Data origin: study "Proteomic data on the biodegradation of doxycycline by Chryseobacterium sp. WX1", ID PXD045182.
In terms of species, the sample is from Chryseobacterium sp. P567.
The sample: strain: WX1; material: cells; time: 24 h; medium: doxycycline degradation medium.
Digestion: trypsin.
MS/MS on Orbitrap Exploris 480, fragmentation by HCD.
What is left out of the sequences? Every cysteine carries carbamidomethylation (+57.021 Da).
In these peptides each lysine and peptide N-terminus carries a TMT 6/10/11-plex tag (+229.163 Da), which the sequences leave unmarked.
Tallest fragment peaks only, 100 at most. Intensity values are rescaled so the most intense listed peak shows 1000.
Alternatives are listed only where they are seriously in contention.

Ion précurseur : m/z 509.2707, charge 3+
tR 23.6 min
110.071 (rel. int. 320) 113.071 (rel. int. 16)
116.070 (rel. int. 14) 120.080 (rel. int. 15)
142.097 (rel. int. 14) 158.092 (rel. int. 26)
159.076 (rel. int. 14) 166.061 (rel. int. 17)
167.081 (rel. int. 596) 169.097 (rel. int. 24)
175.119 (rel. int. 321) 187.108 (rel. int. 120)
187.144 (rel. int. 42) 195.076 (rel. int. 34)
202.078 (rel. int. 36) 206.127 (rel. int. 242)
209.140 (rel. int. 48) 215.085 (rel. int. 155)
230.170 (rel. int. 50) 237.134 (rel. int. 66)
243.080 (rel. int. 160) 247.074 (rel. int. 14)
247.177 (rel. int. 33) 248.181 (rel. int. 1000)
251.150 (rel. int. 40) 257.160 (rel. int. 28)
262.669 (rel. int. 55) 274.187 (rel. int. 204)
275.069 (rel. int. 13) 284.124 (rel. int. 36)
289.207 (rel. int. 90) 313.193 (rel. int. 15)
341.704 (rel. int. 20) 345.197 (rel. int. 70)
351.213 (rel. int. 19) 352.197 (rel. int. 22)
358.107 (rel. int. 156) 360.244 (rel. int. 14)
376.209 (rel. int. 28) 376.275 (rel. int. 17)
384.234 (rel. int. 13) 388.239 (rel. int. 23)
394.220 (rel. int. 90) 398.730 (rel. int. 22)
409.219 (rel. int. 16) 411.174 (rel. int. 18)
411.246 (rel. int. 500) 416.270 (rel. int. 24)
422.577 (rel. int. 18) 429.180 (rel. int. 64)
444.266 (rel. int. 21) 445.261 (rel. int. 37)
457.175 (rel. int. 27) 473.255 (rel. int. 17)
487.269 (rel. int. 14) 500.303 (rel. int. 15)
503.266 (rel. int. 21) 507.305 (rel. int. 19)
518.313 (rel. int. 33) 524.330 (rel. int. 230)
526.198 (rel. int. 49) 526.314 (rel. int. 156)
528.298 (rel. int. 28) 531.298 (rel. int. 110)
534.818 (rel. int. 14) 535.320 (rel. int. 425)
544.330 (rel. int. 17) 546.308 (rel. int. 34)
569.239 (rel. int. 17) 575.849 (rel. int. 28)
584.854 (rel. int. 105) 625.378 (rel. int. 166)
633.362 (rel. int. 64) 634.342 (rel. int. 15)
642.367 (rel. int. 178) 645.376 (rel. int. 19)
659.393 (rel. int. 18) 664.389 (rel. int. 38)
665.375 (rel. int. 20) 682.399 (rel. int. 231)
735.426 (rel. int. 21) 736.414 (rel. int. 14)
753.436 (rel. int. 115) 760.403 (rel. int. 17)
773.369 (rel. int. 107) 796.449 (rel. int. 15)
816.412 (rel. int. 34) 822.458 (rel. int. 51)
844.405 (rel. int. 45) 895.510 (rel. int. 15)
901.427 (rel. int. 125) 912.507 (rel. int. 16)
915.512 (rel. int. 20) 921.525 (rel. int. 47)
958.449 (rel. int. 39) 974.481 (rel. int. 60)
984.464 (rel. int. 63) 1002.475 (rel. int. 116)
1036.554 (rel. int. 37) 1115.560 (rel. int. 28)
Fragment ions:
y1	175.12
y2	274.19
y3	411.25
y3²⁺	206.13
y4	524.33
y4²⁺	262.67
y5	625.38
y5²⁺	313.19
y6	682.40
y6²⁺	341.70
y7	753.44
b5	773.37
b6	844.41
b7	901.43
b8	1002.48
b9	1115.56
y1-NH3	158.09
y2-NH3	257.16
y3-NH3	394.22
y4-NH3	507.31
y6-H2O	664.39
y6-NH3	665.38
y7-H2O	735.43
y7-NH3	736.41
y8-H2O	822.46
y9-H2O	921.53
y10-H2O	1036.55
b8-H2O	984.46
a6	816.41
a8	974.48
prec-H2O³⁺	503.27
SA internal	159.08
VS-H2O internal	169.10
VS internal	187.11
HV-CO internal	209.14
HV internal	237.13
MD internal	247.07
IH internal	251.15
TIH internal	352.20
GTIH internal	409.22
imm H	110.07
tag ion	230.17
Proposed sequence: Q(-17.03)MDVSAGTIHVR
Chance of being right: 0.70
Competing matches: another sequence or form (prob. 0.30)